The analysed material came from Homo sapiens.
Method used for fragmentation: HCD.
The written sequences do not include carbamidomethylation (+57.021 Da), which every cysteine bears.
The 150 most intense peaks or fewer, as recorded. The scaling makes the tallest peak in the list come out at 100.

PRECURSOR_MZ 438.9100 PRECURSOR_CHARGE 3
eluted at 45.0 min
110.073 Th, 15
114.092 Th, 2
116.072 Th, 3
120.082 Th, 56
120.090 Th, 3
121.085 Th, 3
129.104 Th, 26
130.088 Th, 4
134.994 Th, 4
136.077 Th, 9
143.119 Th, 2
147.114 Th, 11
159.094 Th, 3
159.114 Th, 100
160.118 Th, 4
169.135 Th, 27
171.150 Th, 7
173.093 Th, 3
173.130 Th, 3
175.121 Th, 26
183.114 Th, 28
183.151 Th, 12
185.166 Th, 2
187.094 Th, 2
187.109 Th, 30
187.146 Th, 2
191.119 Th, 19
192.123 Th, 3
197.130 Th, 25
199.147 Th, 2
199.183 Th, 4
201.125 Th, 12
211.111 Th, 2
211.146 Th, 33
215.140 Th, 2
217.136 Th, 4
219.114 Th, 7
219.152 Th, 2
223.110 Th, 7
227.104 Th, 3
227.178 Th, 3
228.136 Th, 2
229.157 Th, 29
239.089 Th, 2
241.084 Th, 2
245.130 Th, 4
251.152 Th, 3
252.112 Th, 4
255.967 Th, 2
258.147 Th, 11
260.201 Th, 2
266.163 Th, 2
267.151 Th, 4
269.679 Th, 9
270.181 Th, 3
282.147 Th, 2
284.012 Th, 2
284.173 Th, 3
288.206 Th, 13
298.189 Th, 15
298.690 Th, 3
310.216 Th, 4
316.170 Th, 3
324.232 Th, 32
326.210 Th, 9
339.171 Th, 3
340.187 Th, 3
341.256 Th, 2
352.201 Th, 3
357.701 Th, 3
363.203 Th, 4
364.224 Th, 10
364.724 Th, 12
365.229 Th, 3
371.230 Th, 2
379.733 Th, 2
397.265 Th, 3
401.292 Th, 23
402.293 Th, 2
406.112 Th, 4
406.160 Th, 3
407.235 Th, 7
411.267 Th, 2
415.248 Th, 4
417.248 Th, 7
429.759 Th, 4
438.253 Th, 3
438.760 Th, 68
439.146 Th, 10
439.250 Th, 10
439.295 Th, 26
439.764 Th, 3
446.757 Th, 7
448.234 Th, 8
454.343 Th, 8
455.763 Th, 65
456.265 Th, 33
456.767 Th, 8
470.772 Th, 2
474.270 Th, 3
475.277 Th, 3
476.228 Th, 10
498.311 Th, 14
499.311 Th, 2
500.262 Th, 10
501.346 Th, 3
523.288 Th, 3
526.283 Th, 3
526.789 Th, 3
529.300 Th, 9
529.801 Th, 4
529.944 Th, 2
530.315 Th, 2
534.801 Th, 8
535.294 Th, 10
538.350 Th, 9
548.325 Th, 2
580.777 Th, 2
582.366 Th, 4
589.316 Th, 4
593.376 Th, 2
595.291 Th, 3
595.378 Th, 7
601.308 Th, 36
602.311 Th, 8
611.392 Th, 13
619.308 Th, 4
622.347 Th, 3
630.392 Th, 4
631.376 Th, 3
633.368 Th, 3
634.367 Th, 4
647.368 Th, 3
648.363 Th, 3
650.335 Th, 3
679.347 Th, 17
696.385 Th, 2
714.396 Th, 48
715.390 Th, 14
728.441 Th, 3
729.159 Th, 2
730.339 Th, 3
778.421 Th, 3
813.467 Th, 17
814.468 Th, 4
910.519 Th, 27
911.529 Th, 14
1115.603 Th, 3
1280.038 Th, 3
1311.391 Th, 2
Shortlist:
1. SVAFPVLTHSTR	90%
Chemical formula: C59H95N17O17; Explained intensity: 47%; Protein: GTPase-activating protein and VPS9 domain-containing protein 1 (GAPVD1, Q14C86); Residues: 1133-1144; Protein's organism: Homo sapiens; Measured neutral mass: 1313.708 Da; Order taken from the database: S1-V2, S10-T11
Peak labels: 175.121 -> y1, 363.203 -> y3, 500.262 -> y4, 601.308 -> y5, 714.396 -> y6, 357.701 -> y6²⁺, 813.467 -> y7, 407.235 -> y7²⁺, 910.519 -> y8, 455.763 -> y8²⁺, 529.300 -> y9²⁺, 187.109 -> b2, 258.147 -> b3, 696.385 -> y6-H2O, 446.757 -> y8-H2O²⁺, 159.114 -> a2, 169.135 -> internal PV-CO, 187.146 -> internal LT-CO, 191.119 -> internal AF-CO, 197.130 -> internal PV, 215.140 -> internal LT, 217.136 -> internal FP-CO, 219.114 -> internal AF, 245.130 -> internal FP, 310.216 -> internal PVL, 316.170 -> internal AFP, 352.201 -> internal LTH, 411.267 -> internal PVLT, 548.325 -> internal PVLTH, 110.073 -> H immonium, 120.082 -> F immonium, 121.085 -> F immonium+i, 160.118 -> a2+i, 192.123 -> internal AF-CO+i, 456.265 -> y8²⁺+i, 456.767 -> y8²⁺+2i, 529.801 -> y9²⁺+i, 602.311 -> y5+i, 814.468 -> y7+i, 911.529 -> y8+i